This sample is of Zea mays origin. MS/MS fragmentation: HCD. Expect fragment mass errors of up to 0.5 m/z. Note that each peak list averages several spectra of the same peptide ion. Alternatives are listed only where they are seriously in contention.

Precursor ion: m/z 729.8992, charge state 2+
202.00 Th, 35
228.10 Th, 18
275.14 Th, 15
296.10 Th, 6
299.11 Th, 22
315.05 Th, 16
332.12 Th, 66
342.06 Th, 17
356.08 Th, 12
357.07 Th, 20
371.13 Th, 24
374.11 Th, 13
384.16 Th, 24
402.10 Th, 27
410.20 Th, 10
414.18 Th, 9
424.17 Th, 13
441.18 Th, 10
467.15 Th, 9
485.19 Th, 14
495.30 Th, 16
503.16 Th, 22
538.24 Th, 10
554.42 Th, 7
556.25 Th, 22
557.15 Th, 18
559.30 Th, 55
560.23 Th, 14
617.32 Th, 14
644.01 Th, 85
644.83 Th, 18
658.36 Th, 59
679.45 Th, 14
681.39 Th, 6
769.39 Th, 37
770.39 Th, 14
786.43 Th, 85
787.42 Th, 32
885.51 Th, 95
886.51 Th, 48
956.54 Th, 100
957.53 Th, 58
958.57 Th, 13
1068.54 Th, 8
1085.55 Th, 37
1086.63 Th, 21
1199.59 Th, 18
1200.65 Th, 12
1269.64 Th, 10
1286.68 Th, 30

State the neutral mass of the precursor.
Neutral mass: 1457.784 Da; formula: (m/z − 1.00728) × 2.

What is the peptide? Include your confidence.
TASNEAVQVNIGKK (almost certain, 99%)

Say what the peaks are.
m/z 275.14: y2
m/z 332.12: y3
m/z 356.08: b4-H2O
m/z 357.07: b4-NH3
m/z 374.11: b4
m/z 485.19: b5-H2O
m/z 503.16: b5
m/z 556.25: b6-H2O
m/z 559.30: y5
m/z 560.23: y5 isotope
m/z 644.01: y12²⁺
m/z 658.36: y6
m/z 679.45: y13²⁺
m/z 769.39: y7-NH3
m/z 770.39: y7-NH3 isotope
m/z 786.43: y7
m/z 787.42: y7 isotope
m/z 885.51: y8
m/z 886.51: y8 isotope
m/z 956.54: y9
m/z 957.53: y9 isotope
m/z 1068.54: y10-NH3
m/z 1085.55: y10
m/z 1086.63: y10 isotope
m/z 1199.59: y11
m/z 1200.65: y11 isotope
m/z 1269.64: y12-NH3
m/z 1286.68: y12

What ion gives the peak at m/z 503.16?
That's b5 at m/z 503.16, in other words the first 5 residues (TASNE), charge 1+.

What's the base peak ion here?
m/z 956.54 represents y9, namely the last 9 residues (AVQVNIGKK), charge 1+.